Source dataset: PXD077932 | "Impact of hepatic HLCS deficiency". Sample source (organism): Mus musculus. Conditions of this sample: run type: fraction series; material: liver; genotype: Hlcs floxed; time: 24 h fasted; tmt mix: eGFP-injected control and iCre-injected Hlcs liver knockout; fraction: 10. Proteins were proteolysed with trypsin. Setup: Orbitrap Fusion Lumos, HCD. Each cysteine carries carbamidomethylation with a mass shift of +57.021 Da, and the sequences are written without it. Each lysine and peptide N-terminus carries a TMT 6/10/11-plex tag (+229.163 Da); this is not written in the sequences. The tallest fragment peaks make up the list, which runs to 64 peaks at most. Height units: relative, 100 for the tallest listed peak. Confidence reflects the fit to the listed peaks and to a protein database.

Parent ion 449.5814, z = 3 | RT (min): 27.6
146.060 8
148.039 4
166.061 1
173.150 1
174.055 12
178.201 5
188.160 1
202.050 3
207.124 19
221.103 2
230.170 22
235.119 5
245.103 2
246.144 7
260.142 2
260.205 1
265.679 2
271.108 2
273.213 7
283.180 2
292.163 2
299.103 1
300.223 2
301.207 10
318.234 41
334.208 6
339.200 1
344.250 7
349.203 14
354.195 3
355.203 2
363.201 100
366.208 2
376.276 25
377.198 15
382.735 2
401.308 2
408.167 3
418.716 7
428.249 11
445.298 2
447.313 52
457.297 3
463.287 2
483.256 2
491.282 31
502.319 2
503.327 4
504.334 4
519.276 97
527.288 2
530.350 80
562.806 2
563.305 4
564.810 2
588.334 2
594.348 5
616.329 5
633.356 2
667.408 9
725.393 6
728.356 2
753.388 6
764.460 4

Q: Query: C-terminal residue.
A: Lysine, i.e. K.

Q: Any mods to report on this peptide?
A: Yes, the following: dioxidation on W2 and oxidation on M5.

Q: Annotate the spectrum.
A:
y1	376.276
y2	447.313
y3	594.348
y4++	366.208
b1	301.207
b2	519.276
b3	616.329
b4	753.388
b4++	377.198
y3-CH4SO	530.350
y4-CH4SO	667.408
y4-CH4SO++	334.208
y5-CH4SO	764.460
a1	273.213
a2	491.282
a3	588.334
a4	725.393
prec-CH4SO+++	428.249
intact tag	230.170

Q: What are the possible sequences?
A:
1. AW(+31.99)PHM(+15.99)AK	0.90

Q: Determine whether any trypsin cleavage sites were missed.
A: The peptide contains none.

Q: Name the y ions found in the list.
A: y1, y2, y3 and y4.

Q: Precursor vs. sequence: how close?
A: We calculate m/z 449.5812, so the error is +0.4 ppm.

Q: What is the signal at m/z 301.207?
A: The signal at m/z 301.207 corresponds to b1, namely the first residue (A), charge 1+.